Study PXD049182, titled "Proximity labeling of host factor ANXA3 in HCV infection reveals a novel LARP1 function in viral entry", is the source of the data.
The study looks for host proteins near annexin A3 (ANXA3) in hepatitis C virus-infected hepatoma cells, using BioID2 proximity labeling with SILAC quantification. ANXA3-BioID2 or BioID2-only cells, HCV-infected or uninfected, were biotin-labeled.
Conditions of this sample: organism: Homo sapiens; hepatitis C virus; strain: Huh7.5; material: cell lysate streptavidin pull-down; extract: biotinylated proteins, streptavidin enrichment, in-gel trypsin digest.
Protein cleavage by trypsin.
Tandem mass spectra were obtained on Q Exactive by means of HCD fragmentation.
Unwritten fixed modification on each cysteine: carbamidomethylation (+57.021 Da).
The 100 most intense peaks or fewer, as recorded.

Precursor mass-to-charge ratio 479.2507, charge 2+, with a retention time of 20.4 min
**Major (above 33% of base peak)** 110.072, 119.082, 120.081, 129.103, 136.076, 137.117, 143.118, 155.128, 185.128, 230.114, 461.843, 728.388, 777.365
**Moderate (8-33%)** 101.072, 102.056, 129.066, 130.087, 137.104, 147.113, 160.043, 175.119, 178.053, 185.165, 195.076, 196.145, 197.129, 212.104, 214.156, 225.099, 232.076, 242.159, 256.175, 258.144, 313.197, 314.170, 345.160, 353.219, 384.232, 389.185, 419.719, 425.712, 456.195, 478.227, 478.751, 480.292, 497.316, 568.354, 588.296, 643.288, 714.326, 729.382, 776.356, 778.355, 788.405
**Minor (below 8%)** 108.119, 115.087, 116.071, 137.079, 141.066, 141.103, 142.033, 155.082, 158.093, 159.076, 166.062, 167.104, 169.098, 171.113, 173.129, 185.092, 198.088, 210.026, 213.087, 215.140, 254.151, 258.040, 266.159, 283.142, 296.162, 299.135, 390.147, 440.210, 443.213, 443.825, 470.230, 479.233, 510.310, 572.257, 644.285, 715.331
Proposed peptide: TQCALAASK(+8)
Confidence: 0.99
Not ruled out: -
Formula: C32[13C]6H68N10[15N]2O14S
Precursor error: +2.9 ppm
Intensity explained: 22%
Backbone bonds with an ion: 7 of 8
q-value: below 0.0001
Order taken from the database: T1-Q2
Assignments: y1 at 155.128 | y2 at 242.159 | y3 at 313.197 | y4 at 384.232 | y5 at 497.316 | y6 at 568.354 | y7 at 728.388 | b2 at 230.114 | b3 at 390.147 | y1-H2O at 137.117 | y8-H2O++ at 419.719 | b2-H2O at 212.104 | b2-NH3 at 213.087 | immonium Q at 101.072